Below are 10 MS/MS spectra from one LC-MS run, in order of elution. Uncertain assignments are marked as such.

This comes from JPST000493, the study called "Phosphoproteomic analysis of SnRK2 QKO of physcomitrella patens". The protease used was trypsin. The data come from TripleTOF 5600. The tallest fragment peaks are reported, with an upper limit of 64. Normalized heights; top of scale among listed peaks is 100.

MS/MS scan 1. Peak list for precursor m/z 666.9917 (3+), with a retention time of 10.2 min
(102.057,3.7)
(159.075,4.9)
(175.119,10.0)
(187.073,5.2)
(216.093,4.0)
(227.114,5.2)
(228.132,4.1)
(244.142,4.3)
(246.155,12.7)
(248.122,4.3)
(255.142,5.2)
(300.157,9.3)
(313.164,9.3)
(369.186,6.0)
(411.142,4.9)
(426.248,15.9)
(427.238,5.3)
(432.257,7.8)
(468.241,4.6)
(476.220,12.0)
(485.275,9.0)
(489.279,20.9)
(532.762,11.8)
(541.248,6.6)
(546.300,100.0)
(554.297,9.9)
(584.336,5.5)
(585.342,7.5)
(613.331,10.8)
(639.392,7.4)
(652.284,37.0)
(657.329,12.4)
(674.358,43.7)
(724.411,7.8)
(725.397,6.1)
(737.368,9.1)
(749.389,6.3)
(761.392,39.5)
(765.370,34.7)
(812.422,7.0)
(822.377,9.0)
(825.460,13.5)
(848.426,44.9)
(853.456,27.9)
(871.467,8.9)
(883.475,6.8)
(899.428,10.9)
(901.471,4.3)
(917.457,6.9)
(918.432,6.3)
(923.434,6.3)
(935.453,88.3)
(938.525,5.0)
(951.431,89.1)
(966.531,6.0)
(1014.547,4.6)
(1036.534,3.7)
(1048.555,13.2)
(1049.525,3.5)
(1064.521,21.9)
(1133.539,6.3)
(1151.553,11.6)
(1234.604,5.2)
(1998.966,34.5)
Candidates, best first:
1. SRS(+79.97)IQIGEISSSQGGSVAR (confident)
Assigned peaks: 175.119 y1, 246.155 y2, 432.257 y4, 489.279 y5, 546.300 y6, 674.358 y7, 761.392 y8, 848.426 y9, 935.453 y10, 1234.604 y13, 244.142 b2, 411.142 b3, 652.284 b5, 765.370 b6, 951.431 b8, 476.220 b8 2+, 1064.521 b9, 532.762 b9 2+, 1151.553 b10, 657.329 y7-NH3, 917.457 y10-H2O, 918.432 y10-NH3, 227.114 b2-NH3, 313.164 b3-H3PO4, 426.248 b4-H3PO4, 724.411 b7-H3PO4, 853.456 b8-H3PO4, 966.531 b9-H3PO4, 1133.539 b10-H2O, 737.368 a6, 923.434 a8, 1998.966 p, 159.075 internal GE-CO, 187.073 internal GE, 300.157 internal IGE

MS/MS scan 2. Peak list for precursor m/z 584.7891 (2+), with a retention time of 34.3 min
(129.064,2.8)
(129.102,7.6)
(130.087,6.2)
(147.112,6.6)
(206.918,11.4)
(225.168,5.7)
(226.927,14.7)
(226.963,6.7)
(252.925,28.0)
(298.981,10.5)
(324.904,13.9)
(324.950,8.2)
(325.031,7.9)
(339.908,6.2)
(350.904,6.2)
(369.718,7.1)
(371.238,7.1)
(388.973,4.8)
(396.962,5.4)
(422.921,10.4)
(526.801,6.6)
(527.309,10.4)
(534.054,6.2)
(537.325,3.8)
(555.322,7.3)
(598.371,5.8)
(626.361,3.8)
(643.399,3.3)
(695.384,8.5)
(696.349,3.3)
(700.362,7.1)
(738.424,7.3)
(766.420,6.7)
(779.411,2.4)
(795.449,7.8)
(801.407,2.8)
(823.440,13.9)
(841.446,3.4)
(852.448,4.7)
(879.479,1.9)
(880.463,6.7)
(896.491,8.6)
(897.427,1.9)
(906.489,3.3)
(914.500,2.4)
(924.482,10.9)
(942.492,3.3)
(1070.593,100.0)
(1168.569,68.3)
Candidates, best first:
1. RLTPSAS(+79.97)AGTK (fairly confident)
2. RLTPSASAGT(+79.97)K (doubtful)
The peaks do not settle the modification site.
Assigned peaks for the first candidate: 147.112 y1, 371.238 b3, 555.322 b5, 626.361 b6, 129.102 y1-H2O, 130.087 y1-NH3, 700.362 y8-H3PO4, 801.407 y9-H3PO4, 914.500 y10-H3PO4, 537.325 b5-H2O, 695.384 b7-H3PO4, 766.420 b8-H3PO4, 823.440 b9-H3PO4, 924.482 b10-H3PO4, 598.371 a6, 1168.569 p

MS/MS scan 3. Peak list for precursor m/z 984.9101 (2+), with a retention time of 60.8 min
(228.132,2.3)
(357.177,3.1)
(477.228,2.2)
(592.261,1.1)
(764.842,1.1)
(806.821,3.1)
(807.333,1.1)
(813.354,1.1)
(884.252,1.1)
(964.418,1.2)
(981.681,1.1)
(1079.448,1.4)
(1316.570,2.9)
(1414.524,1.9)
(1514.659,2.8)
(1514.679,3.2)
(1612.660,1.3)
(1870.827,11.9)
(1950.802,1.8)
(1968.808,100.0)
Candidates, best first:
1. NLEPTPAS(+79.97)DKEDDSNEK (leaning)
2. NLEPT(+79.97)PASDKEDDSNEK (doubtful)
The peaks do not settle the modification site.
Assigned peaks for the first candidate: 477.228 y4, 592.261 y5, 964.418 y8, 1079.448 y9, 1414.524 y12, 1612.660 y14, 806.821 y14 2+, 228.132 b2, 357.177 b3, 1316.570 y12-H3PO4, 1514.659 y14-H3PO4, 1968.808 p

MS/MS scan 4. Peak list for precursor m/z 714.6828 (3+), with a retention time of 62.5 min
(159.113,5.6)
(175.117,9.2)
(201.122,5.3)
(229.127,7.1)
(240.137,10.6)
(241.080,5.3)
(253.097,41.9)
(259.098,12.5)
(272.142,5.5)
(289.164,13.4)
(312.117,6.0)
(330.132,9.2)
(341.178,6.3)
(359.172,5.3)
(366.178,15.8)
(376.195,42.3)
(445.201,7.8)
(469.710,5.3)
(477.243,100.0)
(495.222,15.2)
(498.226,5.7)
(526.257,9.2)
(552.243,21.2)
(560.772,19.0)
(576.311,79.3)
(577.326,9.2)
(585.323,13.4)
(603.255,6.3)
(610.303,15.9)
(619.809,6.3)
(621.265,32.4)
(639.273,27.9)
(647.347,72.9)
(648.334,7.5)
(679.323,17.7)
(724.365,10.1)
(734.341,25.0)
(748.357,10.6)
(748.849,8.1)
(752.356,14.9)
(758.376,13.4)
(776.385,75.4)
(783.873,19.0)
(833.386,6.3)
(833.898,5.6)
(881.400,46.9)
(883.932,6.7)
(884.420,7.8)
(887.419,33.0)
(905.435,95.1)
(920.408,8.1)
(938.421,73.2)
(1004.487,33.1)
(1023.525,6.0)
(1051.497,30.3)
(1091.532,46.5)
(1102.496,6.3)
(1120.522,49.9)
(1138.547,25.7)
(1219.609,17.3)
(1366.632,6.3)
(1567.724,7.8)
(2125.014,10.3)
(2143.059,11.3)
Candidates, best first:
1. DHIEGSLEGLSVEEAVTSNR (confident)
Assigned peaks: 175.117 y1, 289.164 y2, 376.195 y3, 477.243 y4, 576.311 y5, 647.347 y6, 776.385 y7, 905.435 y8, 1004.487 y9, 1091.532 y10, 253.097 b2, 366.178 b3, 495.222 b4, 552.243 b5, 639.273 b6, 752.356 b7, 881.400 b8, 938.421 b9, 469.710 b9 2+, 1051.497 b10, 526.257 b10 2+, 1138.547 b11, 1366.632 b13, 748.357 b14 2+, 783.873 b15 2+, 883.932 b17 2+, 359.172 y3-NH3, 758.376 y7-H2O, 887.419 y8-H2O, 621.265 b6-H2O, 734.341 b7-H2O, 920.408 b9-H2O, 1120.522 b11-H2O, 560.772 b11-H2O 2+, 1219.609 b12-H2O, 610.303 b12-H2O 2+, 724.365 a7, 201.122 internal SL, 312.117 internal EEA-H2O, 330.132 internal EEA

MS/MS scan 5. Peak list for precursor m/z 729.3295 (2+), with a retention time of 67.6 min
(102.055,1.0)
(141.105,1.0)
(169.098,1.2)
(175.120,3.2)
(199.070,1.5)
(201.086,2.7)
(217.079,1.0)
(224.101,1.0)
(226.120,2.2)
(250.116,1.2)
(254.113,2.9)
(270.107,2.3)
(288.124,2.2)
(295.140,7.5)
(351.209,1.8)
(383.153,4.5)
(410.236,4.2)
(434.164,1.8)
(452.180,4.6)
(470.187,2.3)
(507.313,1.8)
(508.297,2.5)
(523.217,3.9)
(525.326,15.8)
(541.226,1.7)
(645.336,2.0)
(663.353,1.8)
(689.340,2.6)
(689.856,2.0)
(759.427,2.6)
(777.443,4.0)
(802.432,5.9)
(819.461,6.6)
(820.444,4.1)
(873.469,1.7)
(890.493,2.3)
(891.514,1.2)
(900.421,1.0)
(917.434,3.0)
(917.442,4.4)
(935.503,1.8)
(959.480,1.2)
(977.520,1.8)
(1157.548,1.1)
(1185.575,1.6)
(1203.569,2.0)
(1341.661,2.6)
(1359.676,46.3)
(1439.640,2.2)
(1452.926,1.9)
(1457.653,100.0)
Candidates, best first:
1. (-17.03)-QAAESAPAGS(+79.97)PPRR (fairly confident)
Assigned peaks: 175.120 y1, 525.326 y4, 917.434 y8, 254.113 b3, 383.153 b4, 470.187 b5, 541.226 b6, 507.313 y4-H2O, 508.297 y4-NH3, 819.461 y8-H3PO4, 410.236 y8-H3PO4 2+, 890.493 y9-H3PO4, 977.520 y10-H3PO4, 452.180 b5-H2O, 523.217 b6-H2O, 1185.575 b13-H3PO4, 226.120 a3, 1457.653 p, 102.055 imm. E

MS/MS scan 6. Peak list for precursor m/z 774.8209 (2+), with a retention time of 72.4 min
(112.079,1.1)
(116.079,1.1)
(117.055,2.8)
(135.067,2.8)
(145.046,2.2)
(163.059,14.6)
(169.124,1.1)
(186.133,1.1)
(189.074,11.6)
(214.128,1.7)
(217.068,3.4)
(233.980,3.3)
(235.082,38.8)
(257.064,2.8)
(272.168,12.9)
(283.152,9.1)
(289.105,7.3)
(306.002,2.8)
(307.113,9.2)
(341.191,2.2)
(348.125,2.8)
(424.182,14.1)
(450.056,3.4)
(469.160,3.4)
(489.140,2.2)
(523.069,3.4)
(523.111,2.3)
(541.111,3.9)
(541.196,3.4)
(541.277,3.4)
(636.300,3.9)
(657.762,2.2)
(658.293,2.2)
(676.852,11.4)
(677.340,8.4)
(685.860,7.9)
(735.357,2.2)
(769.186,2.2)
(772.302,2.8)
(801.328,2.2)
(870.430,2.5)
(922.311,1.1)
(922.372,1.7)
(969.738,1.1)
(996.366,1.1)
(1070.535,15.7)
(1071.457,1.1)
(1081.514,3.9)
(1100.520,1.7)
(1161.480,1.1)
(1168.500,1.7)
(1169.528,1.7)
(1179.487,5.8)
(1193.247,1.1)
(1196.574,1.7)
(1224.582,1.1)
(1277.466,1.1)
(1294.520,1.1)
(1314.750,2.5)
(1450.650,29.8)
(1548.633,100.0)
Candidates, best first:
1. RGS(+79.97)PVGNGYAAS(+79.97)PR (fairly confident)
Assigned peaks: 272.168 y2, 801.328 y7, 1071.457 y10, 1168.500 y11, 214.128 b2, 1277.466 b12, 341.191 y3-H3PO4, 1070.535 y11-H3PO4, 283.152 b3-H3PO4, 870.430 b9-H3PO4, 1179.487 b12-H3PO4, 186.133 a2, 1548.633 p

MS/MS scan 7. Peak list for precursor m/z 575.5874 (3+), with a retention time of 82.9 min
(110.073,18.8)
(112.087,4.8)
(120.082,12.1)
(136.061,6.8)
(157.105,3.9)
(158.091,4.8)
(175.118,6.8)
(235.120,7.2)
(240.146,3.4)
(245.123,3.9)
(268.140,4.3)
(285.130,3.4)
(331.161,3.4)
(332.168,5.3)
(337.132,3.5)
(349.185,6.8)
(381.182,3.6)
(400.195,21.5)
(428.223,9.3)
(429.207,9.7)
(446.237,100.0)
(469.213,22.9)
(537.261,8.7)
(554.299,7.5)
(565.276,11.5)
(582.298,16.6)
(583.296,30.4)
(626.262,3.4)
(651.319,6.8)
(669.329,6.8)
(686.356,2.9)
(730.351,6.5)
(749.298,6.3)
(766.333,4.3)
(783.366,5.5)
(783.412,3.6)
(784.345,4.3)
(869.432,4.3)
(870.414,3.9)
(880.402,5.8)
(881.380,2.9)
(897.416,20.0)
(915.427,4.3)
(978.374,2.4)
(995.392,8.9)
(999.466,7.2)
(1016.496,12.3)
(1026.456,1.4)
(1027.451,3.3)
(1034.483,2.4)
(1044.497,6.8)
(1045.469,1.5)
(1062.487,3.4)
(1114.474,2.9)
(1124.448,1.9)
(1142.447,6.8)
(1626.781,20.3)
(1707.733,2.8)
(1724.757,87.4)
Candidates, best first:
1. RQDS(+79.97)LSNNFHPSSR (confident)
Assigned peaks: 175.118 y1, 349.185 y3, 446.237 y4, 583.296 y5, 730.351 y6, 1045.469 y9, 400.195 b3, 995.392 b8, 1142.447 b9, 158.091 y1-NH3, 245.123 y2-NH3, 428.223 y4-H2O, 429.207 y4-NH3, 565.276 y5-H2O, 1027.451 y9-H2O, 268.140 b2-NH3, 469.213 b4-H3PO4, 582.298 b5-H3PO4, 669.329 b6-H3PO4, 749.298 b6-H2O, 783.366 b7-H3PO4, 897.416 b8-H3PO4, 978.374 b8-NH3, 1044.497 b9-H3PO4, 1124.448 b9-H2O, 1724.757 p, 235.120 internal HP, 110.073 imm. H, 112.087 imm. R-NH3, 120.082 imm. F

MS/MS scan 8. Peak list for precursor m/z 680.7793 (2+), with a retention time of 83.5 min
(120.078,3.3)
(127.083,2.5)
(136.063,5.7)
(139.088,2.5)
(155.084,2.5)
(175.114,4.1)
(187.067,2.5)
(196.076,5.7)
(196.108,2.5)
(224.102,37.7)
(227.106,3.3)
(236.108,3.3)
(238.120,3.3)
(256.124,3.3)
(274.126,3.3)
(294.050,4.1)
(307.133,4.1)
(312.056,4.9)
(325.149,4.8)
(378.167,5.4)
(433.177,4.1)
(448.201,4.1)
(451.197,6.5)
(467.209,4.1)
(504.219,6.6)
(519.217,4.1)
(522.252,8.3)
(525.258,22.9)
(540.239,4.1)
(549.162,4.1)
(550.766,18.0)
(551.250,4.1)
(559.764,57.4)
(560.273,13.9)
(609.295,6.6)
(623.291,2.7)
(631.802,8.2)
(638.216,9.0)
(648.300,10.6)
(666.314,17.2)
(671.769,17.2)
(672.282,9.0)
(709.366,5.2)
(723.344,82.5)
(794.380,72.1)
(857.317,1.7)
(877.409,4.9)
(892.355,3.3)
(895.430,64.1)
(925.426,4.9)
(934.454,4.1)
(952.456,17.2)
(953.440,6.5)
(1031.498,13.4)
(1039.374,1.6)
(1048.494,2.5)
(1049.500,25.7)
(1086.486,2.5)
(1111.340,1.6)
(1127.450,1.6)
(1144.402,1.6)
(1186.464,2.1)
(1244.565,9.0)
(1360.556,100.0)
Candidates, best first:
1. GSS(+79.97)PGTAGGSFAER (confident)
Assigned peaks: 609.295 y5, 666.314 y6, 723.344 y7, 794.380 y8, 895.430 y9, 952.456 y10, 1049.500 y11, 525.258 y11 2+, 312.056 b3, 638.216 b7, 1186.464 b13, 648.300 y6-H2O, 877.409 y9-H2O, 934.454 y10-H2O, 1031.498 y11-H2O, 559.764 y12-H3PO4 2+, 294.050 b3-H2O, 549.162 b6-H2O, 540.239 b7-H3PO4, 1039.374 b12-H2O, 631.802 p-H3PO4 2+, 671.769 p-H2O 2+, 1360.556 p

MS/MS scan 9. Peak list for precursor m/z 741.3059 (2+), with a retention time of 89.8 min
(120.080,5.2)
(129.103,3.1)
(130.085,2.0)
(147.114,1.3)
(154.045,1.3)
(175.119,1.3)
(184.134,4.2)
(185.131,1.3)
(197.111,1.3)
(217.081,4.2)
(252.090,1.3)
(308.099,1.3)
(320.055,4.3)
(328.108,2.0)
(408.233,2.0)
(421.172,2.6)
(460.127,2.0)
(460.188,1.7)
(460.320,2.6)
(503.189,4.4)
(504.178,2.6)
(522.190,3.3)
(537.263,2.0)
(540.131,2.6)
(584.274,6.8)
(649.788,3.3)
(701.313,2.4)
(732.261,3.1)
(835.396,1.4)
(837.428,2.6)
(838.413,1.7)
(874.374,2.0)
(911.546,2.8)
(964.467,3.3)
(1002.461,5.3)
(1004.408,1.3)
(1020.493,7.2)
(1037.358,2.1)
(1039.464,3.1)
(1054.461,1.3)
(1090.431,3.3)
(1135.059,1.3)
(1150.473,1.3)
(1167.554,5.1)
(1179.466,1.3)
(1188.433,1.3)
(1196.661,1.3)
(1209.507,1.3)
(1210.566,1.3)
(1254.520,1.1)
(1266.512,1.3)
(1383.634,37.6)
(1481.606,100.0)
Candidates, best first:
1. SEFGGS(+79.97)GRSENFK (leaning)
2. SEFGGSGRS(+79.97)ENFK (doubtful)
The peaks do not settle the modification site.
Assigned peaks for the first candidate: 147.114 y1, 537.263 y4, 837.428 y7, 1004.408 y8, 217.081 b2, 421.172 b4, 1188.433 b11, 129.103 y1-H2O, 130.085 y1-NH3, 1020.493 y10-H3PO4, 1167.554 y11-H3PO4, 584.274 y11-H3PO4 2+, 460.188 b5-H2O, 1481.606 p, 120.080 imm. F

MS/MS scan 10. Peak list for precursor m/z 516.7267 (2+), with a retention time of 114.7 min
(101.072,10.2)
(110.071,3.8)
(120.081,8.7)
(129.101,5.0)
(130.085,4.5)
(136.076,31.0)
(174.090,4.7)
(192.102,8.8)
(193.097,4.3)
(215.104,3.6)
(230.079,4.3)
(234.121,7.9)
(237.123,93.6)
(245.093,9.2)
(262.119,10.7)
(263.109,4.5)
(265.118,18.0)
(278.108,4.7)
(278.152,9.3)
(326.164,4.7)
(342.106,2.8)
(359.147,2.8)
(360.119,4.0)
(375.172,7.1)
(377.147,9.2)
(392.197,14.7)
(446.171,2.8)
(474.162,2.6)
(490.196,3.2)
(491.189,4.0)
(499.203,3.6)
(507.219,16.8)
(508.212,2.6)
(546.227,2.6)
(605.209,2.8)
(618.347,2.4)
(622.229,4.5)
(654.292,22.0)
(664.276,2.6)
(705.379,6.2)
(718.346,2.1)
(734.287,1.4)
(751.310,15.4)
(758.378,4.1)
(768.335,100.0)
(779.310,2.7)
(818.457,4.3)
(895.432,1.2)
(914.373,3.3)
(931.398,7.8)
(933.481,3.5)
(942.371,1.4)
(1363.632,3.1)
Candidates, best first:
1. TYNFDNMK (confident)
Assigned peaks: 278.152 y2, 392.197 y3, 507.219 y4, 654.292 y5, 768.335 y6, 931.398 y7, 265.118 b2, 129.101 y1-H2O, 130.085 y1-NH3, 375.172 y3-NH3, 490.196 y4-NH3, 751.310 y6-NH3, 914.373 y7-NH3, 237.123 a2, 508.212 p-NH3 2+, 262.119 internal NF, 377.147 internal NFD, 491.189 internal NFDN, 120.081 imm. F, 136.076 imm. Y